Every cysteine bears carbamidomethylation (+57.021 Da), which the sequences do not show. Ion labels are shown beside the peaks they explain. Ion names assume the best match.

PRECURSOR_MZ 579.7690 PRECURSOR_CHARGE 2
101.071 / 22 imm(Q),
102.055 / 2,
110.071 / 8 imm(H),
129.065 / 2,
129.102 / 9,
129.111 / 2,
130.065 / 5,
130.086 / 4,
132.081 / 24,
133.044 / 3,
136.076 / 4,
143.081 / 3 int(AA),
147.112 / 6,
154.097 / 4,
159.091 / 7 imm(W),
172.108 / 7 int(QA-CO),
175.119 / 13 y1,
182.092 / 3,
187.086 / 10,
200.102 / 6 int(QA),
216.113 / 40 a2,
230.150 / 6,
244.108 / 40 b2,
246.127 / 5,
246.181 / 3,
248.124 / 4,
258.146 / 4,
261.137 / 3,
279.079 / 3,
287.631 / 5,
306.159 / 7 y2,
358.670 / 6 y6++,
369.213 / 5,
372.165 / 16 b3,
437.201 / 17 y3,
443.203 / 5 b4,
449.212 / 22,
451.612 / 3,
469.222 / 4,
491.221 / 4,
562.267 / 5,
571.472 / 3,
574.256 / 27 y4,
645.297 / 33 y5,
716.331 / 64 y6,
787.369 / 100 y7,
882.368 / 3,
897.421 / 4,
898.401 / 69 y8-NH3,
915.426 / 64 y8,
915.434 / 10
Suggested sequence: GWQAAAHMMR 99%
Modifications: none
Monoisotopic mass: 1157.5223 Da
Explained intensity: 76%
Precursor neutral mass: 1157.523 Da
Order not fixed by the main ion series: G1-W2

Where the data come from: Conditions of this sample: material: cells. Peptides were produced with trypsin as the protease. The data come from Orbitrap Fusion Lumos.